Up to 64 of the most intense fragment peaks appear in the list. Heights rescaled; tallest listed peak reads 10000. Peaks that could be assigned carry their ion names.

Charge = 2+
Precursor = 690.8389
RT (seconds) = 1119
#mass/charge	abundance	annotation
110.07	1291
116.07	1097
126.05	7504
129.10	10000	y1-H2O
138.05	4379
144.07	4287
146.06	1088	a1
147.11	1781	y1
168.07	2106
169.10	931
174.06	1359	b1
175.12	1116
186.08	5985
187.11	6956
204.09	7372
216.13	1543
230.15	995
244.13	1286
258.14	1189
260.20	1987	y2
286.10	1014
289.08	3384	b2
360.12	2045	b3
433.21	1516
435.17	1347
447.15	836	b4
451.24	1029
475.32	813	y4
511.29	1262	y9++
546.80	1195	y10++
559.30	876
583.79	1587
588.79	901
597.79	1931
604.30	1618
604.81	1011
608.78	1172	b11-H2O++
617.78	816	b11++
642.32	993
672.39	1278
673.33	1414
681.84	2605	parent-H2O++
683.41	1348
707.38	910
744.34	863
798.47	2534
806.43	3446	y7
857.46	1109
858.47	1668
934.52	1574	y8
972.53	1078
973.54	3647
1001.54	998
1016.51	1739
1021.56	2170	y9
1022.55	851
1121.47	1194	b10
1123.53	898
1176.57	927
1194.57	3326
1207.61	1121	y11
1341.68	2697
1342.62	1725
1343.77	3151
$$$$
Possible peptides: {"[Acetyl]-MDASKSDESKLK": "99%"}
Elemental formula: C56H97N15O23S; Share of listed intensity explained: 30%; Bonds covered: 8 of 11; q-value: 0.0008; Protein's organism: Diaphorina citri; Residues the ladder does not order: S6-E8, S9-K10

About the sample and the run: The sample is from Diaphorina citri. Sample preparation did not include digestion with a protease. These spectra were measured on Orbitrap Fusion Lumos.